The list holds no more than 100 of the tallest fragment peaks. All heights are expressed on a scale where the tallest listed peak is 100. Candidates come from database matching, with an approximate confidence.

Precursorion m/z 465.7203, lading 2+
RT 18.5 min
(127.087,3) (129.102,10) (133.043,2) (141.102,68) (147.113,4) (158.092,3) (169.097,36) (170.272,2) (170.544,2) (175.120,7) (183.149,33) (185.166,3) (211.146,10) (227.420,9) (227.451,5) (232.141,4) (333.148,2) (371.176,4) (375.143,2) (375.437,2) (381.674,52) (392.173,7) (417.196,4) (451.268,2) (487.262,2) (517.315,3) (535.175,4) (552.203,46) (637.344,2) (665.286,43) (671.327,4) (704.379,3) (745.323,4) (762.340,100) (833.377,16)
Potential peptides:
* PAPLC(+57.02)C(+57.02)GR	0.99
Calculated mass: 929.4211 Da; Precursor error: +5.3 ppm; Intensity explained: 88%; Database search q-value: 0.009; Organism: Homo sapiens; Measured neutral mass: 929.426 Da; Order not shown by the fragments: none
Peak annotations: 133.043 [C(cam) immonium], 141.102 [a2], 158.092 [y1-NH3], 169.097 [b2], 175.120 [y1], 183.149 [internal-PL-CO], 211.146 [internal-PL], 232.141 [y2], 333.148 [y5++], 371.176 [internal-PLC(+57.02)], 375.143 [y3-NH3], 381.674 [y6++], 392.173 [y3], 417.196 [y7++], 535.175 [y4-NH3], 552.203 [y4], 665.286 [y5], 762.340 [y6], 833.377 [y7]

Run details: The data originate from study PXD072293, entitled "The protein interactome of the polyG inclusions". Sample: Homo sapiens. HEK293T nuclei treated with DNase/RNase, washed with 2 M NaCl and 4% sarcosyl, ultracentrifuged to an insoluble inclusion fraction; trypsin digestion; label-free LC-MS/MS. Experimental condition: strain: HEK293T; material: cells; genotype: nuclear polyG-EGFP overexpression; treatment: transfection with polyG-EGFP plasmid; time: 48 hours post transfection; extract: purified sarcosyl-insoluble inclusion fraction. The proteins underwent trypsin digestion. Data were collected with HCD fragmentation on timsTOF Pro.